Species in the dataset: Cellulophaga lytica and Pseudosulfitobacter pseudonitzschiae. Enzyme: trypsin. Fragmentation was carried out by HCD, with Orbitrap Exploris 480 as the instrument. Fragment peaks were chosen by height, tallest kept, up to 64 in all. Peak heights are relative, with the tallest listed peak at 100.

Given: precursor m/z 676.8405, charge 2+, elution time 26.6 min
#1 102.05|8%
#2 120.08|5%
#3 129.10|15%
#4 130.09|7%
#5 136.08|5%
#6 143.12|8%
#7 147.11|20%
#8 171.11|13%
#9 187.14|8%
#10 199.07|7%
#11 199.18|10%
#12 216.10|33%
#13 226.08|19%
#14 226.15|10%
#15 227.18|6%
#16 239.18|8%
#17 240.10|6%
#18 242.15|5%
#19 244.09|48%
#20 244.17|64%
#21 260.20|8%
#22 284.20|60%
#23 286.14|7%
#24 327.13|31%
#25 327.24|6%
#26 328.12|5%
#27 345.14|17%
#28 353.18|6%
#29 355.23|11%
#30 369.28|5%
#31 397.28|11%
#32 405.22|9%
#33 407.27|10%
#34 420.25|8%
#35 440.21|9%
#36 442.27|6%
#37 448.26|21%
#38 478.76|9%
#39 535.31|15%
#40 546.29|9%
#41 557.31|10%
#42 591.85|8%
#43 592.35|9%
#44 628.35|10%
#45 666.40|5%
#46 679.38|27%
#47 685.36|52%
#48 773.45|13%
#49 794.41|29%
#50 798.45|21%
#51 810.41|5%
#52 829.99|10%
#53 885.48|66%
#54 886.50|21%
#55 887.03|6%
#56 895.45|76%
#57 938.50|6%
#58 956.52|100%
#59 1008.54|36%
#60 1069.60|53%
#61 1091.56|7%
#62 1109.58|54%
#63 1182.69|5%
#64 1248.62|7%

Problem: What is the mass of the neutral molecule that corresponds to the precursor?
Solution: Result 1351.666 Da; calc: (m/z − 1.00728) × 2.

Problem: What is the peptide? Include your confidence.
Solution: NETLTDSGQFLK
Confidence: 99%

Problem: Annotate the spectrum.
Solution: imm. E 102.05, imm. F 120.08, y(1)-H2O 129.10, y(1)-NH3 130.09, y(1) 147.11, a(2) 216.10, b(2)-H2O 226.08, b(2) 244.09, y(2) 260.20, b(3)-H2O 327.13, b(3)-NH3 328.12, b(3) 345.14, y(3) 407.27, b(4)-H2O 440.21, y(10)-H2O^2 546.29, y(5) 592.35, y(6) 679.38, y(7) 794.41, y(8) 895.45, y(9) 1008.54, y(10) 1109.58
Probable co-eluting peptide: GLIIASIGAHSSVK (2+, m/z 676.90): b(2) 171.11, b(3) 284.20, b(4) 397.28, y(4) 420.25, y(5) 557.31, y(6) 628.35, y(7) 685.36, y(8) 798.45, y(9) 885.48, y(10) 956.52, y(11) 1069.60, y(12) 1182.69